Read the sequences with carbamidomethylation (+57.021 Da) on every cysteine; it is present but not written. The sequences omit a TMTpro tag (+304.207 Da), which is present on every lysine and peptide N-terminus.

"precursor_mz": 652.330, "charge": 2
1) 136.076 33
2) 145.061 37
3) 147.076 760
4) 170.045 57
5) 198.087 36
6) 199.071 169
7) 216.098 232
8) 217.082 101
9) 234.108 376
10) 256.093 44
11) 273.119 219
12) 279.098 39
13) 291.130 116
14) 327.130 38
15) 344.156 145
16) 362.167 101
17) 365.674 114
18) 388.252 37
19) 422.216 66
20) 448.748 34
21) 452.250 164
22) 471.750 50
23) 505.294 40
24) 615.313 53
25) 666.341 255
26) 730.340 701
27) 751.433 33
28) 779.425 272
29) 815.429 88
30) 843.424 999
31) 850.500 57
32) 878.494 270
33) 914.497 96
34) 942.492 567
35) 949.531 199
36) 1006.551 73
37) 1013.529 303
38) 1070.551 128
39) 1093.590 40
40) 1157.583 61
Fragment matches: 147.076: y1 +Q, 234.108: y2 +S, 291.130: y3 +G, 362.167: y4 +A, 452.250: b1 +M(ox), 615.313: b2 +Y, 730.340: b3 +D, 843.424: b4 +L, 942.492: b5 +V, 1013.529: b6 +A, 1070.551: b7 +G, 1157.583: b8 +S, 216.098: y2-H2O, 217.082: y2-NH3, 273.119: y3-H2O, 344.156: y4-H2O, 666.341: b3-CH4SO, 779.425: b4-CH4SO, 878.494: b5-CH4SO, 949.531: b6-CH4SO, 1006.551: b7-CH4SO, 1093.590: b8-CH4SO, 815.429: a4, 914.497: a5, 145.061: internal-GS, 279.098: internal-YD, 136.076: Imm-Y
Interpretation: M(ox)YDLVAGSQ
Posterior probability: 99%
Modified residues: oxidation on M1
Bond coverage: 8 of 8
Source protein: Glycerol-3-phosphate dehydrogenase, mitochondrial (Gpd2, Q64521)
Position in protein: 179-187
Precursor neutral mass: 1302.645 Da

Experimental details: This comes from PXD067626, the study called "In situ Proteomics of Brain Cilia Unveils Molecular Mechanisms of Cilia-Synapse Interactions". The sample analysed here came from Mus musculus. Proteins were cut into peptides with trypsin. Fragmented using HCD.